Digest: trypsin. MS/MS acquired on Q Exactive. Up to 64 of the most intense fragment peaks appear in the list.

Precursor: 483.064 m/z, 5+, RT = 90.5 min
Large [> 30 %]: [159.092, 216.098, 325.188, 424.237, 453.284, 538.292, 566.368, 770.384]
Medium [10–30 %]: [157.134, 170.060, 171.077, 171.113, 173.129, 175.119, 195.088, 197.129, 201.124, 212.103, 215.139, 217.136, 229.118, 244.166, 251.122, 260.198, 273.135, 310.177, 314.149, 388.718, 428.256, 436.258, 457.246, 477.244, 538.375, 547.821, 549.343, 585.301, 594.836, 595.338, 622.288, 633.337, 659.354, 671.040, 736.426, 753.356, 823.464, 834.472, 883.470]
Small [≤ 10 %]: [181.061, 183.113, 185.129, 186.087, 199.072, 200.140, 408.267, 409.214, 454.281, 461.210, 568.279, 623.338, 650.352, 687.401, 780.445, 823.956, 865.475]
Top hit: TNWGIGHSLKEILDAHRPPGGR
Estimated confidence: fairly high
Close rivals: nothing close
Elemental formula: C106H167N35O30; Theoretical neutral mass: 2410.2618 Da; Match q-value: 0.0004; Observed mass: 2410.284 Da; Residues the ladder does not order: T1-N2, W3-H7, S8-K10, L13-D14, H16-G21
Marked peaks:
175.119: y1+
388.718: y7++
424.237: y8++
538.292: y10++
594.836: y11++
659.354: y12++
823.464: y15++
216.098: b2+
650.352: y12-H2O++
883.470: y16-NH3++
199.072: b2-NH3+
212.103: PGG internal
159.092: immonium W
595.338: y11++ M+1